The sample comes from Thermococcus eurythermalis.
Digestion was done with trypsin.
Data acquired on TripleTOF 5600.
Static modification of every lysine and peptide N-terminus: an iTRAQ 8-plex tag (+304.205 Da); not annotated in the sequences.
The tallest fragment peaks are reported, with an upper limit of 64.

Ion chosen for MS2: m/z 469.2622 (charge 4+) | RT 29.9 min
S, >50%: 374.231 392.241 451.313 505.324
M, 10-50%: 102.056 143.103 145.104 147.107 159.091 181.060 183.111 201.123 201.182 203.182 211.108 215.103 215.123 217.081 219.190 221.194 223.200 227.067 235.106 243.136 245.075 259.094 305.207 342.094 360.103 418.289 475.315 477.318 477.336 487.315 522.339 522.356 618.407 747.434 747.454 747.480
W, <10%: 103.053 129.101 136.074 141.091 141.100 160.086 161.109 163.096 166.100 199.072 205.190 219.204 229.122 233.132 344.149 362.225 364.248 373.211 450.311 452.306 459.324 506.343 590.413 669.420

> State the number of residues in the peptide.
Residue count: 11.

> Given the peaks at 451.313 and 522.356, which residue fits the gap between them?
Peak-to-peak difference 71.043; matches alanine (A), residue mass 71.037.

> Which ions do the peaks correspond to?
imm E at 102.056, int DED at 360.103, a1 at 364.248, b1 at 392.241, y1 at 451.313, a2 at 477.336, b2-H2O at 487.315, b2 at 505.324, y2 at 522.356, a3 at 590.413, b3 at 618.407, y3 at 669.420, b4 at 747.454

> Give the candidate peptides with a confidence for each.
#1 SLIEVDEDFAK, 99%

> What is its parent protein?
DNA polymerase (TEU_04960, A0A097QTD6), residues 761 to 771.

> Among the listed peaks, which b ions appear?
b1, b2, b3 and b4.